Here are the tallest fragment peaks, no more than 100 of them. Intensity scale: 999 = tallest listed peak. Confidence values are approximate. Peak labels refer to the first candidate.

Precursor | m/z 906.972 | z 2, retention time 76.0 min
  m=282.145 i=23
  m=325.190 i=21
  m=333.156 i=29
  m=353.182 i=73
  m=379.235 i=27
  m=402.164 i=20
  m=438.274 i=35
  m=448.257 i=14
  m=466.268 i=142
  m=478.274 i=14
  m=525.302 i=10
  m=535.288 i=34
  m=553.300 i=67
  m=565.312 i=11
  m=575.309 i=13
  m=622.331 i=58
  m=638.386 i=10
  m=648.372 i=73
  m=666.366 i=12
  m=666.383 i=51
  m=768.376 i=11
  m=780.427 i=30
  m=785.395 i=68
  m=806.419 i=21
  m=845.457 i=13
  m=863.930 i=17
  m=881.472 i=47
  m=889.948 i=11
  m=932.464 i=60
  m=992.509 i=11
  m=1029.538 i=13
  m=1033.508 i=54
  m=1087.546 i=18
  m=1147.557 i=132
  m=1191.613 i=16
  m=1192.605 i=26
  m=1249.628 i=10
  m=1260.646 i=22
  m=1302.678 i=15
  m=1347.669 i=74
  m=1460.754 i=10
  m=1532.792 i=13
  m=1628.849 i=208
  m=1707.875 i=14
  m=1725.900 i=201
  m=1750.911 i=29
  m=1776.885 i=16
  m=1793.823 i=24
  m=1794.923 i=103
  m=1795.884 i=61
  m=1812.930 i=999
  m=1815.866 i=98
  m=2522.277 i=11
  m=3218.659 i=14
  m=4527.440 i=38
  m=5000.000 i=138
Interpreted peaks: y4 478.274; y5 565.312; y6 622.331; y7 785.395; y8 932.464; y9 1033.508; y10 1147.557; y11 1260.646; y12 1347.669; y13 1460.754; y15 1628.849; y16 1725.900; b3 282.145; b4 353.182; b5 466.268; b6 553.300; b7 666.383; b8 780.427; b9 881.472; b11 1191.613; y7-NH3 768.376; y15-NH3++ 806.419; y16-H2O 1707.875; b5-H2O 448.257; b6-H2O 535.288; b7-H2O 648.372; a4 325.190; a5 438.274; a6 525.302; a7 638.386; parent 1812.930; int. PPAL 379.235
Peptide matches:
#1 SPPALSINTFYGSGFVR (prob. 0.99)
Mods: none
Formula: C84H125N21O24
Monoisotopic mass: 1811.9206 Da
Bond coverage: 13 of 16
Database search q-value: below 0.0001
Measured neutral mass: 1811.929 Da

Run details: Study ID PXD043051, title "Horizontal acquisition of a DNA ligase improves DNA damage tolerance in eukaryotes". Material from Adineta vaga was analysed. Conditions of this sample: material: whole animal soluble protein extract. Digested with trypsin. The data come from timsTOF Pro.